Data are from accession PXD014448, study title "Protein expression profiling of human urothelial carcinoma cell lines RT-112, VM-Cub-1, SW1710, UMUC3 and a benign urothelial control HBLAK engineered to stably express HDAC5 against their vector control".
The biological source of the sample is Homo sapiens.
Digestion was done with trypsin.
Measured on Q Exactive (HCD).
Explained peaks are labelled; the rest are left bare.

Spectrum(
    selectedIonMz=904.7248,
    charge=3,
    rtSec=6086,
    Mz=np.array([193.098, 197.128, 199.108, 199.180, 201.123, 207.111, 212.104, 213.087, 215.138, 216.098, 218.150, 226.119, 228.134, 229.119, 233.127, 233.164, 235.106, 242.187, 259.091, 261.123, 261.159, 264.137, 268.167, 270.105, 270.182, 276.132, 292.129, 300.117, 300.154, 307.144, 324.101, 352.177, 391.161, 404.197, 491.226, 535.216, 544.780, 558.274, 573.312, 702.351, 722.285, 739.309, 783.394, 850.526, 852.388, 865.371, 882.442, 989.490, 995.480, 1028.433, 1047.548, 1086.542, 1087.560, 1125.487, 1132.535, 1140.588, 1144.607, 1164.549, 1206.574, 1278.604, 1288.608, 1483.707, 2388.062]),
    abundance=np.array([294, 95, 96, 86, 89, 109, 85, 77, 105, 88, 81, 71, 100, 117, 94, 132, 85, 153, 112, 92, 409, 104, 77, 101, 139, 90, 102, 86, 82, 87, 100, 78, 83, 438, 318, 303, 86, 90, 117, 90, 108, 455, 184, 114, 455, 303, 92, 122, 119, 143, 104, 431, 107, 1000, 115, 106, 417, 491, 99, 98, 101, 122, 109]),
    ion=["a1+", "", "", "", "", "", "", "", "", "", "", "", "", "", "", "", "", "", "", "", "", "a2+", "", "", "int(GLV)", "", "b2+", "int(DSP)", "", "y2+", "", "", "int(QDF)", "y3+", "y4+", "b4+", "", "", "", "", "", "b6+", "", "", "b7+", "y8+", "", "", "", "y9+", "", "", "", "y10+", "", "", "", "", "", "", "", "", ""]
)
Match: [+57.0215]-YAQDFGLVEEAC[+57.0215]FPYTGTDSPC[+57.0215]K, probability 40%
Observed mass: 2711.153 Da